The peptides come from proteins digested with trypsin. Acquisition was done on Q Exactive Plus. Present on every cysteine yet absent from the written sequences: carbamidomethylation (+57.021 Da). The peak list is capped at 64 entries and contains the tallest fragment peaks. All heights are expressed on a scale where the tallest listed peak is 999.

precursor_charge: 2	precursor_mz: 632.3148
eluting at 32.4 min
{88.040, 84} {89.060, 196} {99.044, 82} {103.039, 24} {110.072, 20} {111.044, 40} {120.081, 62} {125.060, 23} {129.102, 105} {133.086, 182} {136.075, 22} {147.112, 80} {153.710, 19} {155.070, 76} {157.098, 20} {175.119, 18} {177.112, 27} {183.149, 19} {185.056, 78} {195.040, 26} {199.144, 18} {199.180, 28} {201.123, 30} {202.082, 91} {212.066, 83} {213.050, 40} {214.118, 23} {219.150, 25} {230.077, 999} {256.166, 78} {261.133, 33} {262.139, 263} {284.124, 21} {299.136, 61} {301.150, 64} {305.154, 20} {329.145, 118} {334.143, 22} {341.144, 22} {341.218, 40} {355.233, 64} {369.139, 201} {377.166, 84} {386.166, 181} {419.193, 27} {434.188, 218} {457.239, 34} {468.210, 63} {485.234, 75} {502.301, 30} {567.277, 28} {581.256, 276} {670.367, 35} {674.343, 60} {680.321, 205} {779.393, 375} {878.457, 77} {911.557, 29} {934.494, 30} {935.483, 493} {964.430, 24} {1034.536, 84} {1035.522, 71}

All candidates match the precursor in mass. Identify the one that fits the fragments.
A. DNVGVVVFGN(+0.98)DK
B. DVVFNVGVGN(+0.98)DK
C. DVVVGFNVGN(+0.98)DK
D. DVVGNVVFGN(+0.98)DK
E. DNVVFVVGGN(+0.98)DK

Answer: A (DNVGVVVFGN(+0.98)DK).

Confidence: 99%
Peak assignments:
88.040 a1
120.081 immonium F
129.102 y1-H2O
147.112 y1
157.098 internal VG
199.144 internal VV
202.082 a2
212.066 b2-H2O
213.050 b2-NH3
214.118 internal NV
230.077 b2
256.166 internal VGV
262.139 y2
301.150 a3
329.145 b3
355.233 internal VGVV
369.139 b4-NH3
377.166 y3
386.166 b4
419.193 internal VFGN(+0.98)
434.188 y4
457.239 a5
468.210 b5-NH3
485.234 b5
567.277 b6-NH3
581.256 y5
680.321 y6
779.393 y7
878.457 y8
935.483 y9